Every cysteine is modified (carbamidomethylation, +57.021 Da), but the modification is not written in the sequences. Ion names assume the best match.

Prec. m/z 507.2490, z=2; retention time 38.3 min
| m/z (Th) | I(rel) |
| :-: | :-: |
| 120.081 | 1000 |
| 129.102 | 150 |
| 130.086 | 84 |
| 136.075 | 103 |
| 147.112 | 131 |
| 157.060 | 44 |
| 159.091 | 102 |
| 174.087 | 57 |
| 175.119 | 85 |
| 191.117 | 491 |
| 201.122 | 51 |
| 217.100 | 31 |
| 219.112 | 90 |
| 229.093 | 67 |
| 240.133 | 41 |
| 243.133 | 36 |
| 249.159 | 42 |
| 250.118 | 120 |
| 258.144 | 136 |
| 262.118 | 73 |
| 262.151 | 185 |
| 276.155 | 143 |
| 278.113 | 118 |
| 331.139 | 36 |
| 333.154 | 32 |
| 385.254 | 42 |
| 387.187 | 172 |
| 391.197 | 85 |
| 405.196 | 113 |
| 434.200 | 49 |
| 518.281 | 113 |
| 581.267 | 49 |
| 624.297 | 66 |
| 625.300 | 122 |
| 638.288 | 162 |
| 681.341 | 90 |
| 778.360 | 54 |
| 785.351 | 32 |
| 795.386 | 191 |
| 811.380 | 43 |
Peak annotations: y(1) (147.11), y(2) (276.16), y(3) (405.20), y(4) (518.28), y(5) (681.34), y(6) (795.39), b(2) (219.11), b(3) (333.15), y(1)-H2O (129.10), y(1)-NH3 (130.09), y(2)-H2O (258.14), y(3)-H2O (387.19), y(6)-NH3 (778.36), a(2) (191.12), int IE (243.13), int NY-CO (250.12), int FN (262.12), int NY (278.11), int NYI (391.20), imm. F (120.08), imm. Y (136.08)
Putative peptide: AFNYIEEK
P(correct): 99%
Modified residues: none
Calculated mass: 1012.4866 Da
Error: -3.1 ppm
Intensity explained: 73%
Bond coverage: 6 of 7
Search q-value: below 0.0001
Species: Mus musculus
Observed mass: 1012.483 Da
Residues whose order the peaks leave open: A1-F2

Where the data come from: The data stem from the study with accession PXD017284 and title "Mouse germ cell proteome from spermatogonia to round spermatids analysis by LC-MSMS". Source organism: Mus musculus. Recorded for this sample: material: male germ cells; time: round spermatids; fraction: fraction 1. Enzyme used for proteolysis: trypsin. MS2 spectra: HCD, acquired on Q Exactive HF.